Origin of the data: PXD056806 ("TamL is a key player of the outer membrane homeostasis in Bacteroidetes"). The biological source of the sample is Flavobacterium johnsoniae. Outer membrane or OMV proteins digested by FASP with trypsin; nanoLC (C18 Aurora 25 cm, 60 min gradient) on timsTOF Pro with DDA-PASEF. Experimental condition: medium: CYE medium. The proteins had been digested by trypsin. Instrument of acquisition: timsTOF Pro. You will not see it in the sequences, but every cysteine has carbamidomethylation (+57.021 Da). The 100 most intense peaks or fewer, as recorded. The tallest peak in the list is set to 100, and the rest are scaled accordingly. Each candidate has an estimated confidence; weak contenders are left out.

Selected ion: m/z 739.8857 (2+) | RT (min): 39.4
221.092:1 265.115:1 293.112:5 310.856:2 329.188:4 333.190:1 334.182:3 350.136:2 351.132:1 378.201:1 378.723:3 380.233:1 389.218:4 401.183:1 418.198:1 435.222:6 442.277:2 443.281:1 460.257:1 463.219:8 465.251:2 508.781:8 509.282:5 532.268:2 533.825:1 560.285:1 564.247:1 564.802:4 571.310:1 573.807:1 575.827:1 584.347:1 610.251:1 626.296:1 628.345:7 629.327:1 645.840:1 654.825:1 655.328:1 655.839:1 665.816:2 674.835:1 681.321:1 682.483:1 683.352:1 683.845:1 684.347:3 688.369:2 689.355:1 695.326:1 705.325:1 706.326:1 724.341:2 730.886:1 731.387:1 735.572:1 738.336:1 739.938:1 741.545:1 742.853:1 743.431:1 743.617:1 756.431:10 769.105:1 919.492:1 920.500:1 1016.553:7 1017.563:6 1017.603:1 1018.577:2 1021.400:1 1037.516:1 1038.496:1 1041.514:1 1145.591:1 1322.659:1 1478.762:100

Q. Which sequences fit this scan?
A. IGYEPYKGEIPGR, probability 99%

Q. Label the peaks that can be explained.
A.
m/z 329.188: y3
m/z 442.277: y4
m/z 571.310: y5
m/z 628.345: y6
m/z 756.431: y7
m/z 378.723: y7^2+
m/z 919.492: y8
m/z 460.257: y8^2+
m/z 1016.553: y9
m/z 508.781: y9^2+
m/z 1145.591: y10
m/z 654.825: y11^2+
m/z 683.352: y12^2+
m/z 334.182: b3
m/z 463.219: b4
m/z 645.840: y11-H2O^2+
m/z 674.835: y12-NH3^2+
m/z 705.325: b6-H2O
m/z 435.222: a4
m/z 730.886: parent-H2O^2+
m/z 731.387: parent-NH3^2+
m/z 1478.762: parent
m/z 350.136: GYE internal
m/z 389.218: PYK internal
m/z 688.369: PYKGEI internal
m/z 443.281: y4 isotope
m/z 509.282: y9^2+ isotope
m/z 655.328: y11^2+ isotope
m/z 706.326: b6-H2O isotope
m/z 1017.563: y9 isotope

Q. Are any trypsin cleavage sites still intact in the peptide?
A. missed=1; after K7.

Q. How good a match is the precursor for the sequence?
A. Taking 739.8855 as the calculated m/z, the error equals +0.2 ppm.

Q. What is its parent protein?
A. Large ribosomal subunit assembly factor BipA (bipA, A0A1M5JGF5), residues 467 to 479.

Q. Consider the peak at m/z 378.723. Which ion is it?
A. The peak at m/z 378.723 is the ion y7^2+, which here means the last 7 residues (KGEIPGR), charge 2+.